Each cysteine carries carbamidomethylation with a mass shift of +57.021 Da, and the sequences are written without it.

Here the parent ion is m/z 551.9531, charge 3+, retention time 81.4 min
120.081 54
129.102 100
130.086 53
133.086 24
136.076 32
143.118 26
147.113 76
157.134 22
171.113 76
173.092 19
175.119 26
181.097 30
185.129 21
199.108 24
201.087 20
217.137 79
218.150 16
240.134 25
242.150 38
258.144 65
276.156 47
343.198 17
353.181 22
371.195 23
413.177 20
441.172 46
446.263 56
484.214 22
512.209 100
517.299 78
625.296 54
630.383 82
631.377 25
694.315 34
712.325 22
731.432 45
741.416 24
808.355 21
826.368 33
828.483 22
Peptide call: SSEHAISNPTLAGIEK
Confidence: high
Modifications: none; Theoretical neutral mass: 1652.8370 Da; Precursor error: +0.3 ppm; Bond coverage: 11 of 15; Protein match: Cytochrome c oxidase polypeptide V (COX5, A0A229Y462); Observed mass: 1652.837 Da; Termini: one end was not made by the enzyme; Residues whose order the peaks leave open: S1-H4, G13-I14
Assignments: y1 at 147.113, y2 at 276.156, y4 at 446.263, y5 at 517.299, y6 at 630.383, y7 at 731.432, y8 at 828.483, b4 at 441.172, b5 at 512.209, b6 at 625.296, b7 at 712.325, b8 at 826.368, y1-H2O at 129.102, y1-NH3 at 130.086, y2-H2O at 258.144, b7-H2O at 694.315, b8-H2O at 808.355, a4 at 413.177, a5 at 484.214, int GI-CO at 143.118, int AI-CO at 157.134, int GI at 171.113, int PT-H2O at 181.097, int AI at 185.129, int PT at 199.108, int LAG at 242.150, int TLAG at 343.198, int AGIE at 371.195

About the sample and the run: The specimen is from Aspergillus fumigatus CEA10. Recorded for this sample: strain: CEA10; extract: SDS buffer extract. Digestion: trypsin. Spectra were acquired on Q Exactive HF.